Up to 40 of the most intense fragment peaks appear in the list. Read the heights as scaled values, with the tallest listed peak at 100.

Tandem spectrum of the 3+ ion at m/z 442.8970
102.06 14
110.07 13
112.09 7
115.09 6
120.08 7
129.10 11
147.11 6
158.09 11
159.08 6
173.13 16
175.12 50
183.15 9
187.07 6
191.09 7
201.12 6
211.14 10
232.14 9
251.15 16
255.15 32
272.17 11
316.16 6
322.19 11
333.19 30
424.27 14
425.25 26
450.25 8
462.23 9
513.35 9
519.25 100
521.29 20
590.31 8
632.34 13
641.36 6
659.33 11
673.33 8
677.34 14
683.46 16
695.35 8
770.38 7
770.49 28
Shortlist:
1. LHAAGASSLGEGTR	0.99
Calculated monoisotopic mass: 1325.6688 Da; Precursor mass error: +0.3 ppm; Matched intensity: 62%; Cleavages seen: 9 of 13; Organism: Streptomyces rimosus; Measured neutral mass: 1325.669 Da
What each peak is: immonium E 102.06 | immonium H 110.07 | immonium R-NH3 112.09 | y1-NH3 158.09 | internal-AS 159.08 | internal-SL-CO 173.13 | y1 175.12 | internal-GE 187.07 | internal-SL 201.12 | b2 251.15 | y3-NH3 316.16 | b3 322.19 | y3 333.19 | b5 450.25 | y4 462.23 | y5 519.25 | b6 521.29 | b7-H2O 590.31 | y6 632.34 | b8-H2O 677.34 | b8 695.35

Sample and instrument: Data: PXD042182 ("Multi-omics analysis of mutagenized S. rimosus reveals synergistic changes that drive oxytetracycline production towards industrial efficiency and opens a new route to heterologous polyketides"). The sample originates from Streptomyces rimosus subsp. rimosus. Experimental condition: material: cells. The digest was prepared with trypsin. Measured on Q Exactive HF. Multiply charged fragments may be listed at their singly charged m/z, since the data were charge-deconvoluted.